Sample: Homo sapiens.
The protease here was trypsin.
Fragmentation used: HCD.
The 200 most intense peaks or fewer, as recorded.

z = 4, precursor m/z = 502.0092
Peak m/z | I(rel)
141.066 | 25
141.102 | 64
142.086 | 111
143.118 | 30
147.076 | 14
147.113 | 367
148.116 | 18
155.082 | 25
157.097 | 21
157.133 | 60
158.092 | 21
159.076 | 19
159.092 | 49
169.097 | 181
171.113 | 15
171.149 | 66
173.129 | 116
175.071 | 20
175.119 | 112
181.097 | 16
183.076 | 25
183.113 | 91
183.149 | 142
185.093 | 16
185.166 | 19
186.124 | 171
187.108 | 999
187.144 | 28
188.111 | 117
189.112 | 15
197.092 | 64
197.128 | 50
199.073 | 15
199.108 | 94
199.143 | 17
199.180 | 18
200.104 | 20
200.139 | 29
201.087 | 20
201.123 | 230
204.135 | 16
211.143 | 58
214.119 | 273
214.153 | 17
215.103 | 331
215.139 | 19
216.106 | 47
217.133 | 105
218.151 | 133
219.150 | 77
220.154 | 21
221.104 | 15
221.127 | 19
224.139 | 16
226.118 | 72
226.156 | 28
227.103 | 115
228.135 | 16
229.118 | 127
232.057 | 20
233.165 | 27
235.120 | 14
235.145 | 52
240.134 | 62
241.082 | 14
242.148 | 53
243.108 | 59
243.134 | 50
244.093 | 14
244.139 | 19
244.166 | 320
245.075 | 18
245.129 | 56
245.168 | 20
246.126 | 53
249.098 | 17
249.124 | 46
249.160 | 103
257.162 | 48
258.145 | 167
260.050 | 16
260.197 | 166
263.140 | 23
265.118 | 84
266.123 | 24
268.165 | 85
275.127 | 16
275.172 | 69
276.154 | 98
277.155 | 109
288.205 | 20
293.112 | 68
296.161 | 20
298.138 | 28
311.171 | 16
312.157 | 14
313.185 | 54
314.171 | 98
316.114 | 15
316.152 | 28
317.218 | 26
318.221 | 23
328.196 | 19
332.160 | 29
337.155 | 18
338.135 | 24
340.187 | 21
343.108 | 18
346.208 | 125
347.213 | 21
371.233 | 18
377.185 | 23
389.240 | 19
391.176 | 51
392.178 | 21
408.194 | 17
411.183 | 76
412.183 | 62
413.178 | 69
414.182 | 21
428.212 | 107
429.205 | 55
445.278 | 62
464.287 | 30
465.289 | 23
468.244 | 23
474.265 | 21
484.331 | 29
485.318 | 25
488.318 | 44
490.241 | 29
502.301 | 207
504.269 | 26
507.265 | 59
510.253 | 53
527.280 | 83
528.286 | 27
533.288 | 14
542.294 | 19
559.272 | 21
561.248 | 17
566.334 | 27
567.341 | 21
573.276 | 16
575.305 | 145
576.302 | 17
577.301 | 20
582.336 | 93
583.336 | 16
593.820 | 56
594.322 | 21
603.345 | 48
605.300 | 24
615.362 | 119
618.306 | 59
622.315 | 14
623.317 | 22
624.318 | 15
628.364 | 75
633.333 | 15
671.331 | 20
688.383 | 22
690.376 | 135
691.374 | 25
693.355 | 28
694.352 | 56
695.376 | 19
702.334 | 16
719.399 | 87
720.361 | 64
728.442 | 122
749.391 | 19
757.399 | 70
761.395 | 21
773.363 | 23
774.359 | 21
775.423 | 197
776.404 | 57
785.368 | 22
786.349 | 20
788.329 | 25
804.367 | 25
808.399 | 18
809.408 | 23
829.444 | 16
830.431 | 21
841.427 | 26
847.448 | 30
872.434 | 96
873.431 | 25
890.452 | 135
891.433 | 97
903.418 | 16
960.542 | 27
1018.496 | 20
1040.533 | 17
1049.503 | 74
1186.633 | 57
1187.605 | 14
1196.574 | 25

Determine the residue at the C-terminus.
Lysine, symbol K.

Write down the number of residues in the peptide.
Peptide length = 17 residues.

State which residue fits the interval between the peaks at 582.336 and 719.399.
Measured gap 137.063 versus residue mass 137.059: a match to histidine (H).

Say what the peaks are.
147.113 = y1; 148.116 = y1 isotope; 187.108 = a2; 188.111 = a2 isotope; 197.092 = b2-H2O; 215.103 = b2; 216.106 = b2 isotope; 257.162 = y2-H2O; 258.145 = y2-NH3; 275.172 = y2; 296.161 = b3-H2O; 313.185 = int VVN; 314.171 = b3; 328.196 = y3-H2O; 340.187 = int PQ[Deamidated]L; 346.208 = y3; 347.213 = y3 isotope; 377.185 = int NVY; 392.178 = int VYE; 411.183 = b4-NH3; 428.212 = b4; 445.278 = y4; 468.244 = int PQ[Deamidated]LQ; 510.253 = b5-NH3; 527.280 = b5; 528.286 = b5 isotope; 582.336 = y5; 583.336 = y5 isotope; 593.820 = y10++; 594.322 = y10++ isotope; 605.300 = int PQ[Deamidated]LQH; 719.399 = y6; 830.431 = y7-NH3; 847.448 = y7; 960.542 = y8; 1186.633 = y10

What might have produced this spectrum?
- DVVNVYEPQ[Deamidated]LQHHVAQK	fairly high, 90%
- DVVNVYEPQLQ[Deamidated]HHVAQK	very low, 5%

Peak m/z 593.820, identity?
That peak, m/z 593.820, is y10++: the last 10 residues (PQLQHHVAQK), charge 2+.

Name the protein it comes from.
UDP-N-acetylhexosamine pyrophosphorylase (UAP1, Q16222), residues 340 to 356.